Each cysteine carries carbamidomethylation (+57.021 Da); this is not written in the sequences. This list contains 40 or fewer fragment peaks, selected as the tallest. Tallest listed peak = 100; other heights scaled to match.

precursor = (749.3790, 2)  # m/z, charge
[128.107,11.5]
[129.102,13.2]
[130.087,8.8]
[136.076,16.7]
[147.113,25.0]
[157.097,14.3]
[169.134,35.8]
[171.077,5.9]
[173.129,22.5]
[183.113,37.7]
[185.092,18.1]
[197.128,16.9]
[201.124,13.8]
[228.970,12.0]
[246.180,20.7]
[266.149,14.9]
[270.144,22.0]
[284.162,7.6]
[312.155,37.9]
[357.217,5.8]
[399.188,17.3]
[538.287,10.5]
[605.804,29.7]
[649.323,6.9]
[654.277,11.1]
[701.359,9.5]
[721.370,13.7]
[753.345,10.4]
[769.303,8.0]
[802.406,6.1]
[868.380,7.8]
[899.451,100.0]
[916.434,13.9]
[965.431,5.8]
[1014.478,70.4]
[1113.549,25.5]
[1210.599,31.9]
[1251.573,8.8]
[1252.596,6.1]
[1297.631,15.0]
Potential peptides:
1) VTSPVDPTYYEVK [99%]
Modified residues: none
Calculated monoisotopic mass: 1496.7399 Da
Matched intensity: 87%
Bond coverage: 9 of 12
Peaks accounted for: y7 899.45, y8 1014.48, PVD internal 312.16, b2-H2O 183.11, PV-CO internal 169.13, y10 1210.60, y10^2 605.80, y9 1113.55, y1 147.11, a2 173.13, b3-H2O 270.14, y2 246.18, SP internal 185.09, SPVD internal 399.19, PV internal 197.13, Imm-Y 136.08, y11 1297.63, SPV-H2O internal 266.15, SP-CO internal 157.10, b2 201.12, y1-H2O 129.10, PTYYE internal 654.28, y4 538.29, PTYYEV internal 753.35, y1-NH3 130.09, SPV internal 284.16, y11^2 649.32, y6 802.41, y3-H2O 357.22

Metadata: Sample conditions: organism: Metallosphaera javensis; material: whole cells; treatment: none (host monoculture). The protein sample was treated with trypsin for digestion. Spectra were acquired by HCD fragmentation; the instrument was Orbitrap Exploris 480.